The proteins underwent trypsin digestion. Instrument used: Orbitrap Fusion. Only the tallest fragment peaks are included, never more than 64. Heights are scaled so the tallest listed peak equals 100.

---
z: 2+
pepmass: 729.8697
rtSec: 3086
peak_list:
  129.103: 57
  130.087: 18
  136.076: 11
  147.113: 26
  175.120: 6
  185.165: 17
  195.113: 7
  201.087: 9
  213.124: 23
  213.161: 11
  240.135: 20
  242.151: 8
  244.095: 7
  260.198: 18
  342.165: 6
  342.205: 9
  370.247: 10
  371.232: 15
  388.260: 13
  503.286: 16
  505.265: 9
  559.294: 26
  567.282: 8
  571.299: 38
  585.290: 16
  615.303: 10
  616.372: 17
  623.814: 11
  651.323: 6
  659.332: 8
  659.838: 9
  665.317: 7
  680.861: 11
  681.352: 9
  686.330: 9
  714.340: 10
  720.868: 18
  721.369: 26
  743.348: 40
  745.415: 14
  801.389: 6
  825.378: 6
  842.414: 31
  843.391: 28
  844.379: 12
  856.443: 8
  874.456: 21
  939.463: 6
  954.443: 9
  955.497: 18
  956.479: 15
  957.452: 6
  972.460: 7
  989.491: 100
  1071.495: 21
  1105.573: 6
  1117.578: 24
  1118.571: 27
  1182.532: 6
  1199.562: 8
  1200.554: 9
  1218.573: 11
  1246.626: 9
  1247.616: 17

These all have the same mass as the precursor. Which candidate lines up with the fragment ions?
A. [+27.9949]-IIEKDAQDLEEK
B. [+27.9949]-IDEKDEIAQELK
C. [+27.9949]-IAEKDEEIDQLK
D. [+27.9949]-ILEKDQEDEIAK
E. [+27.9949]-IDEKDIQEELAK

C, [+27.9949]-IAEKDEEIDQLK.

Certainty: 90%
Assignments: 129.103: y1-H2O, 130.087: y1-NH3, 147.113: y1, 195.113: b2-H2O, 201.087: internal AE, 213.124: b2, 242.151: internal QL, 244.095: internal DQ, 260.198: y2, 342.165: b3, 370.247: y3-H2O, 371.232: y3-NH3, 388.260: y3, 503.286: y4, 559.294: y9 2+, 567.282: b5-H2O, 585.290: b5, 615.303: y10-NH3 2+, 616.372: y5, 623.814: y10 2+, 659.332: y11 2+, 659.838: y11 2+ M+1, 714.340: b6, 720.868: prec-H2O 2+, 721.369: prec-NH3 2+, 745.415: y6, 825.378: b7-H2O, 843.391: b7, 856.443: y7-H2O, 874.456: y7, 956.479: b8, 972.460: y8-NH3, 989.491: y8, 1071.495: b9, 1117.578: y9, 1182.532: b10-NH3, 1199.562: b10, 1246.626: y10